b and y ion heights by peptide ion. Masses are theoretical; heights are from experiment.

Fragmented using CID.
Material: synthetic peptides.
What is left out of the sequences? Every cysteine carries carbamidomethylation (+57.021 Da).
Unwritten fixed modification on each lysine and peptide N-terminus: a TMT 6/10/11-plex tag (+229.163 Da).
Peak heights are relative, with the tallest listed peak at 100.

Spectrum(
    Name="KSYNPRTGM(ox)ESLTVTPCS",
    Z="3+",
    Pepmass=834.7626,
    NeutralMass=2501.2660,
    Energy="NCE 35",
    mz=[266.081, 363.133, 464.181, 653.388, 674.460, 755.416, 776.361, 819.937, 919.995, 970.519, 1020.053, 1048.619, 1070.577],
    int=[1, 14, 6, 1, 5, 1, 1, 2, 7, 7, 40, 11, 100],
    annotation=["y2", "y3", "y4", "b7 2+", "b2", "b9 2+", "y14 2+", "b10 2+", "b12 2+", "b13 2+", "b14 2+", "b5", "b15 2+"]
)

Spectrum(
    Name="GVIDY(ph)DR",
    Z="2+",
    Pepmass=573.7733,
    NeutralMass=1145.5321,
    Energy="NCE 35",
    mz=[175.119, 287.192, 290.146, 386.260, 499.344, 533.176, 614.371, 648.203, 761.287, 857.401, 860.355, 972.428],
    int=[16, 10, 1, 23, 20, 82, 100, 10, 20, 11, 4, 79],
    annotation=["y1", "b1", "y2", "b2", "b3", "y3", "b4", "y4", "y5", "b5", "y6", "b6"]
)

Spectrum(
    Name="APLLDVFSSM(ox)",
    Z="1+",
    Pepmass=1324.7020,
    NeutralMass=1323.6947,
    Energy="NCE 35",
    mz=[511.344, 586.254, 624.428, 739.455, 814.365, 838.524, 985.592, 1024.502, 1072.624, 1159.656],
    int=[8, 1, 17, 100, 1, 58, 70, 39, 42, 48],
    annotation=["b3", "y5", "b4", "b5", "y7", "b6", "b7", "y9", "b8", "b9"]
)